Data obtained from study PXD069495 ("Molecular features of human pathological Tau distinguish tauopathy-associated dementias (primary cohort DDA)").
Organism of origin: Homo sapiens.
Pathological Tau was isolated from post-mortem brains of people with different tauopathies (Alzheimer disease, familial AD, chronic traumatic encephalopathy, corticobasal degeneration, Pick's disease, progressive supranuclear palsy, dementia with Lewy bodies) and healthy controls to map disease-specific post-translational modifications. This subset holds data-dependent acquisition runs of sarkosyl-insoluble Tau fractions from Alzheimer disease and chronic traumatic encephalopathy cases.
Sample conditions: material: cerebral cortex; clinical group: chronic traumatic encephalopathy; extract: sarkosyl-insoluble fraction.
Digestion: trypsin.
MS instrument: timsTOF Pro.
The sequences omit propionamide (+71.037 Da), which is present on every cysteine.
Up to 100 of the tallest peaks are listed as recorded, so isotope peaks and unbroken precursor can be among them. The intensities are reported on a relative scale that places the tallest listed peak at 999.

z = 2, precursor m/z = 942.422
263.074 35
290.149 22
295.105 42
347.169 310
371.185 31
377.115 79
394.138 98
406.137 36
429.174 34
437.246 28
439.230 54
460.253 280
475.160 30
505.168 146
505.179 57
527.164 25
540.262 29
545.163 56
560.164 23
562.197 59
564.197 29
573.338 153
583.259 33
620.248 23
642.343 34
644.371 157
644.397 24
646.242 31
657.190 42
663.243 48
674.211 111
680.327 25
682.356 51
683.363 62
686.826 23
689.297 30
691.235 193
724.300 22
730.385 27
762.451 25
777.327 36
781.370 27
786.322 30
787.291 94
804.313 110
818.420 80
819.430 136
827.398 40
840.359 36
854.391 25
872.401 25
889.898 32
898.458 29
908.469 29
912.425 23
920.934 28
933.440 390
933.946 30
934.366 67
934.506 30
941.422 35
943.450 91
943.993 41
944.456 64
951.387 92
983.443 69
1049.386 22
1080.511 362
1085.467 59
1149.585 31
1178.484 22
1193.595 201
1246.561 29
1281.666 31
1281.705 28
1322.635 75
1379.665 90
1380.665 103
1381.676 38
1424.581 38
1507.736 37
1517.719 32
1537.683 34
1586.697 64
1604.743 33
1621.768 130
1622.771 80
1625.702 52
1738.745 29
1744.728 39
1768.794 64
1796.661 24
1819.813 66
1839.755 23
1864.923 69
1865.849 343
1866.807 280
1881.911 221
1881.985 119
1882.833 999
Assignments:
ion	m/z
y2 +DR	290.149
y3 +G	347.169
y4 +L	460.253
y5 +L	573.338
y6 +A	644.371
y7 +C	818.420
y8 +D	933.440
y9 +F	1080.511
y10 +L	1193.595
y11 +E	1322.635
y12 +G	1379.665
y13 +Q	1507.736
y14 +N	1621.768
y15 +M(ox)	1768.794
b2 +DM(ox)	263.074
b3 +N	377.115
b4 +Q	505.168
b5 +G	562.197
b6 +E	691.235
b7 +L	804.313
b8 +F	951.387
b12	1424.581
b13 +L	1537.683
y14-NH3	1604.743
b5-NH3	545.163
b6-NH3	674.211
b7-H2O	786.322
b7-NH3	787.291
b8-NH3	934.366
b9-NH3	1049.386
a6	663.243
NQGE internal	429.174
y12 13C	1380.665
y12 13C2	1381.676
y14 13C	1622.771
Call: DM(ox)NQGELFDCALLGDR, secure, 99%
Taxon: Homo sapiens
Order taken from the database: D15-R16